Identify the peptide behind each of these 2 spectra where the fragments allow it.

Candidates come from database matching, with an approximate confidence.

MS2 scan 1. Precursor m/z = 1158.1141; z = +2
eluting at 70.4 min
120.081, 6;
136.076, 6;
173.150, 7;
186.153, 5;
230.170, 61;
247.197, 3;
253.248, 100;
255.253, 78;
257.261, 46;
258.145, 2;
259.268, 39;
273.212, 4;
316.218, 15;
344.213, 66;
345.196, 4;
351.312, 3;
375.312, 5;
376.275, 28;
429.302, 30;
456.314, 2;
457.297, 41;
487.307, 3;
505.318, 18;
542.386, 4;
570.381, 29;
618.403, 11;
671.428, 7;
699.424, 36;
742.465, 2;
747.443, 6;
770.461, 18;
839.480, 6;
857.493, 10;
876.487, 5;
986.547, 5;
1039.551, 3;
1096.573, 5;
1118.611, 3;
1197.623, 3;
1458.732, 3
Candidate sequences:
  [+229.1629]-NILEASFNTGYEEIEK[+229.1629] (fair)
Observed mass: 2314.214 Da
Annotation:
- 344.21: b1
- 230.17: tag ion
- 457.30: b2
- 699.42: b4
- 429.30: a2
- 570.38: b3
- 376.28: y1
- 770.46: b5
- 505.32: y2
- 316.22: a1
- 618.40: y3
- 857.49: b6
- 671.43: a4
- 747.44: y4
- 120.08: F immonium
- 839.48: b6-18
- 136.08: Y immonium
- 986.55: b7-18
- 876.49: y5
- 1096.57: y7
- 542.39: a3
- 1039.55: y6
- 1458.73: y10
- 1118.61: b8
- 1197.62: y8
- 487.31: y2-18
- 742.47: a5

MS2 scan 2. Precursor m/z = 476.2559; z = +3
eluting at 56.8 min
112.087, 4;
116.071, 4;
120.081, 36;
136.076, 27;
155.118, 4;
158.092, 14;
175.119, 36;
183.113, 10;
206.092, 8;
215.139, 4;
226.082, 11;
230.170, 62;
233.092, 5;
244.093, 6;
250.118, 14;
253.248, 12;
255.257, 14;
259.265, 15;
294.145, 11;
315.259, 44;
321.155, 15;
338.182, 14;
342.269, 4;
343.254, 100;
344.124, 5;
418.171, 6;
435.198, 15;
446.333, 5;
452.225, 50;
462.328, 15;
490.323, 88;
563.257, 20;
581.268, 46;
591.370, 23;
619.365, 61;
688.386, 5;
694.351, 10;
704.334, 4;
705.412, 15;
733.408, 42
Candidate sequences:
  [+229.1629]-IFENLQ[+0.9840]NYR (tentative)
  [+229.1629]-LFENLQ[+0.9840]NYR (tentative)
The I/L forms fit the peaks equally well.
Observed mass: 1425.746 Da
Annotation, assuming the first:
- 343.25: b1
- 490.32: b2
- 230.17: tag ion
- 619.37: b3
- 452.23: y3
- 581.27: y4
- 315.26: a1
- 733.41: b4
- 175.12: y1
- 120.08: F immonium
- 136.08: Y immonium
- 591.37: a3
- 563.26: y4-18
- 705.41: a4
- 435.20: y3-17
- 321.16: y2-17
- 462.33: a2
- 338.18: y2
- 158.09: y1-17
- 226.08: int(EN-18)
- 694.35: y5
- 244.09: int(EN)
- 112.09: R-17 immonium

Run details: The specimen is from Lathyrus oleraceus subsp. oleraceus. Sample conditions: material: seed protein isolate. The protein sample was treated with trypsin for digestion. Recorded on Q Exactive.